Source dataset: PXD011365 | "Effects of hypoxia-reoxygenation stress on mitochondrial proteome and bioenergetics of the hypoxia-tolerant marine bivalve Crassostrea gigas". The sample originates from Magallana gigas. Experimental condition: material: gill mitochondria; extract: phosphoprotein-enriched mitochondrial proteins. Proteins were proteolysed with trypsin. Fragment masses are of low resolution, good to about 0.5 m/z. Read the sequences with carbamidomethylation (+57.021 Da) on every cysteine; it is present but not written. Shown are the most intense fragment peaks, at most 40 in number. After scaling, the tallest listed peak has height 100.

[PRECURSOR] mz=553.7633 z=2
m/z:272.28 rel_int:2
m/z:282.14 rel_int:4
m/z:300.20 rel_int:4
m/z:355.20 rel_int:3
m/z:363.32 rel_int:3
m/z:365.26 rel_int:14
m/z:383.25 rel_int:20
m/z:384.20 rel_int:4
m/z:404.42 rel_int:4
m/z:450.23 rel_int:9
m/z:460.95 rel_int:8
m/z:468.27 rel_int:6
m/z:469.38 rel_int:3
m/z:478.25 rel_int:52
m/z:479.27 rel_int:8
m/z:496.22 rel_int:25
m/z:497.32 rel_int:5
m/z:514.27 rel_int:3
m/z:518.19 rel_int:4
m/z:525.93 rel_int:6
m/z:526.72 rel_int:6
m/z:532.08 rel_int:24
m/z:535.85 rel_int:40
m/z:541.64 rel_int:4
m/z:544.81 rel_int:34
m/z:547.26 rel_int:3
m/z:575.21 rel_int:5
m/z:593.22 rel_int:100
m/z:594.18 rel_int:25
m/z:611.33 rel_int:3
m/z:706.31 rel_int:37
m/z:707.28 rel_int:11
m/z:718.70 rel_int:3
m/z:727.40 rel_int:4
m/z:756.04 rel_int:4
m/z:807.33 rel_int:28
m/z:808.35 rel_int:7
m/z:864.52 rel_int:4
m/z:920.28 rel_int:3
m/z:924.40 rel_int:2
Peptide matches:
* EGLTIDDSEK (0.99)
Mods: none; Chemical formula: C45H75N11O21; Calculated mass: 1105.5139 Da; Explained intensity: 71%; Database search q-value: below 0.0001
Fragment assignments:
272.28,a3
282.14,b3-H2O
300.20,b3
363.32,y3
383.25,b4-H2O
478.25,y4
479.27,y4 M+1
496.22,b5-H2O
497.32,b5-H2O M+1
514.27,b5
544.81,parent-H2O²⁺
575.21,y5-H2O
593.22,y5
594.18,y5 M+1
611.33,b6-H2O
706.31,y6
707.28,y6 M+1
807.33,y7
808.35,y7 M+1